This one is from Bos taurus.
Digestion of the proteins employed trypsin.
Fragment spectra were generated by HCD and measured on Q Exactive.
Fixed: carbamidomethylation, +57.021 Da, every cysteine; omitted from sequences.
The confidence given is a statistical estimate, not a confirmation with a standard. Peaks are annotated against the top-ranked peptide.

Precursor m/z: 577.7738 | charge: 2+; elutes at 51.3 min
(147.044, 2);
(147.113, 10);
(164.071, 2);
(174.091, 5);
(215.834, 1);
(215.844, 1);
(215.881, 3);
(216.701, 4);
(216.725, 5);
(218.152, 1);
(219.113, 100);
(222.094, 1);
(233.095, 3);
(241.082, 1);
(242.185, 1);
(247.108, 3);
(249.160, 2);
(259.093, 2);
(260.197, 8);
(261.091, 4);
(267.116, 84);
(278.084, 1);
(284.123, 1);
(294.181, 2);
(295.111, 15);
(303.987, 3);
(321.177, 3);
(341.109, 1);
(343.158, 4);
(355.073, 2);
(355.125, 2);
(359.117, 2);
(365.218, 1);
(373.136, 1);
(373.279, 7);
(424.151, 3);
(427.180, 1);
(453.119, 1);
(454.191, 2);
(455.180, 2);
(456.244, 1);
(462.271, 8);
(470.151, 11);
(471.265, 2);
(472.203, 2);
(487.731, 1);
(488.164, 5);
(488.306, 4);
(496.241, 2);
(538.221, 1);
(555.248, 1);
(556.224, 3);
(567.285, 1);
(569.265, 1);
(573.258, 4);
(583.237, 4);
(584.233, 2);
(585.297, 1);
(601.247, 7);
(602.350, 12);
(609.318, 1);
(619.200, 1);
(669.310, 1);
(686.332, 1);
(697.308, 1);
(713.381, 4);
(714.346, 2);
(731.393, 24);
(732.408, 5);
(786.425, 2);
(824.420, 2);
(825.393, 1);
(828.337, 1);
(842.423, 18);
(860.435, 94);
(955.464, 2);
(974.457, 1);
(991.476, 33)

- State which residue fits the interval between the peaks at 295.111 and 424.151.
  With a residue mass of 129.043, glutamate (E) matches the gap of 129.040.

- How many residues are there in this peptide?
  Residues: 9.

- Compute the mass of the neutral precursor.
  1153.533 Da [(m/z − 1.00728) × 2].

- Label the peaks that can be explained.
  147.113 -> y1 | 260.197 -> y2 | 373.279 -> y3 | 488.306 -> y4 | 602.350 -> y5 | 731.393 -> y6 | 860.435 -> y7 | 991.476 -> y8 | 496.241 -> y8 2+ | 295.111 -> b2 | 424.151 -> b3 | 242.185 -> y2-H2O | 713.381 -> y6-H2O | 842.423 -> y7-H2O | 974.457 -> y8-NH3 | 487.731 -> y8-NH3 2+ | 267.116 -> a2 | 569.265 -> p-NH3 2+ | 233.095 -> int(ME-CO) | 241.082 -> int(EE-H2O) | 259.093 -> int(EE) | 261.091 -> int(ME) | 341.109 -> int(END-H2O) | 343.158 -> int(NDL) | 355.125 -> int(EEN-H2O) | 359.117 -> int(END) | 373.136 -> int(EEN) | 456.244 -> int(NDLL) | 472.203 -> int(ENDL) | 488.164 -> int(EEND)

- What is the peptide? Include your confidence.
  YMEENDLLK - 0.99

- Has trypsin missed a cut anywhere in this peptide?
  Missed cleavages: none.

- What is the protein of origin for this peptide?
  B-cell receptor-associated protein (BCAP31, Q5E9F1), residues 150 to 158.

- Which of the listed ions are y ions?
  y1, y2, y3, y4, y5, y6, y7 and y8.